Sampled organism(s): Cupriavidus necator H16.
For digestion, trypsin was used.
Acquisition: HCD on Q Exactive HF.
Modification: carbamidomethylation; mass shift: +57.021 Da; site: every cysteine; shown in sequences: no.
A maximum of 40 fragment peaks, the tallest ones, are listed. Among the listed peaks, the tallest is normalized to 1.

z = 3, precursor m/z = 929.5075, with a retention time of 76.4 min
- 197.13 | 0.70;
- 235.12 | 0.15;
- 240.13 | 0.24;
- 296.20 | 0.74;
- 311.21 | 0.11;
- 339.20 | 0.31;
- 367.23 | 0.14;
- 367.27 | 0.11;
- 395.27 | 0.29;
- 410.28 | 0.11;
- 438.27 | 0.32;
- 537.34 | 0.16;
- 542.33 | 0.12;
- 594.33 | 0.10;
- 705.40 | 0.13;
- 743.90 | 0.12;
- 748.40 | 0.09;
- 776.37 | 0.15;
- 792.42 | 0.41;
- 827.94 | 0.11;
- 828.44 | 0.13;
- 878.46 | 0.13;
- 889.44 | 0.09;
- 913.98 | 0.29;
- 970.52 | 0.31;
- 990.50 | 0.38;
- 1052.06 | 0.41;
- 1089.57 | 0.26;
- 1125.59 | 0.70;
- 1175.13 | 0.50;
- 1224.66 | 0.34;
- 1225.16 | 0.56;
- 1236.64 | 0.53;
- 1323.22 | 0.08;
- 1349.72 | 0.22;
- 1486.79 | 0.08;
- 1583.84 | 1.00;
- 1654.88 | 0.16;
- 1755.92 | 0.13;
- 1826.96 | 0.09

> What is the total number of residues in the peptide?
It contains 25 residues.

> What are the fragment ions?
{"y6": 776.37, "y8": 990.50, "y9": 1089.57, "y10": 1236.64, "y11": 1349.72, "y12": 1486.79, "y12^2+": 743.90, "y13": 1583.84, "y13^2+": 792.42, "y14": 1654.88, "y14^2+": 827.94, "y15": 1755.92, "y15^2+": 878.46, "y16": 1826.96, "y16^2+": 913.98, "y17^2+": 970.52, "y18^2+": 1052.06, "y19^2+": 1125.59, "y20^2+": 1175.13, "y21^2+": 1224.66, "b3": 240.13, "b4": 339.20, "b5": 438.27, "b6": 537.34, "a4": 311.21, "a5": 410.28, "internal PV": 197.13, "internal PH": 235.12, "internal PVV": 296.20, "internal APVV": 367.23, "internal PVVV": 395.27, "internal PVVVF": 542.33, "internal PVVVFY": 705.40, "y14^2+ isotope": 828.44, "y21^2+ isotope": 1225.16}

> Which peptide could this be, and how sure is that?
AAPVVVFYLATAPHLFVTICEQLAR
ID confidence: 99%

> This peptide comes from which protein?
Glucose-6-phosphate 1-dehydrogenase (zwf2, Q0K136), residues 118 to 142.

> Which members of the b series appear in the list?
b3, b4, b5 and b6.